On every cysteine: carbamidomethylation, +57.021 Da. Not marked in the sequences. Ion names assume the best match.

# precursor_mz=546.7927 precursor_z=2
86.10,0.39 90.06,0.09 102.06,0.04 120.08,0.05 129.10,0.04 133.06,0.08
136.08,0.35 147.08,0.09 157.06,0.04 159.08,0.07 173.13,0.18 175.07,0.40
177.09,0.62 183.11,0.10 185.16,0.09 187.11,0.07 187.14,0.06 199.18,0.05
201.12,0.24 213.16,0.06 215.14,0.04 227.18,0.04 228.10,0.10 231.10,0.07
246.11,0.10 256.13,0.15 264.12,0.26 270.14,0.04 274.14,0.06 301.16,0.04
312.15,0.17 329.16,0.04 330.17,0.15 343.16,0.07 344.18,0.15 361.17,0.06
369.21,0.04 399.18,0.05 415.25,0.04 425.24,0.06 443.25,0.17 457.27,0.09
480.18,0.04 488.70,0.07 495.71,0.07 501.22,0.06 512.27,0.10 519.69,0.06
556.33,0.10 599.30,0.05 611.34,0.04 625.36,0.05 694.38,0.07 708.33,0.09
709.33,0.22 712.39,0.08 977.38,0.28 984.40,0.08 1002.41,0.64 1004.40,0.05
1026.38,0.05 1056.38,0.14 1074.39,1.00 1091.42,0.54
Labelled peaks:
* 90.06 = y1
* 177.09 = y2
* 264.12 = y3
* 201.12 = b2
* 330.17 = b3
* 443.25 = b4
* 556.33 = b5
* 159.08 = y2-H2O
* 246.11 = y3-H2O
* 183.11 = b2-H2O
* 312.15 = b3-H2O
* 425.24 = b4-H2O
* 625.36 = b6-H2O
* 712.39 = b7-H2O
* 173.13 = a2
* 415.25 = a4
* 256.13 = int SSV-H2O
* 274.14 = int SSV
* 344.18 = int TEL
* 361.17 = int SSVS
* 457.27 = int TELL
* 86.10 = L/I immonium
* 102.06 = E immonium
Proposed peptide: VTELLSSVSSA (confident, 99%)
Modifications: none; Intensity explained: 38%; Backbone bonds with an ion: 7 of 10; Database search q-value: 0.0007; Order not shown by the fragments: V1-T2, S6-V8

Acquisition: Taxon: Arabidopsis thaliana. Recorded for this sample: strain: Col-0; material: root; treatment: biotin 150 µM, 1 h; extract: streptavidin pull-down of biotinylated proteins. Protein digestion was performed with trypsin. The mass spectrometer used for acquisition was Q Exactive HF. Processing: isotope clusters collapsed and converted to charge 1; other peaks left as measured.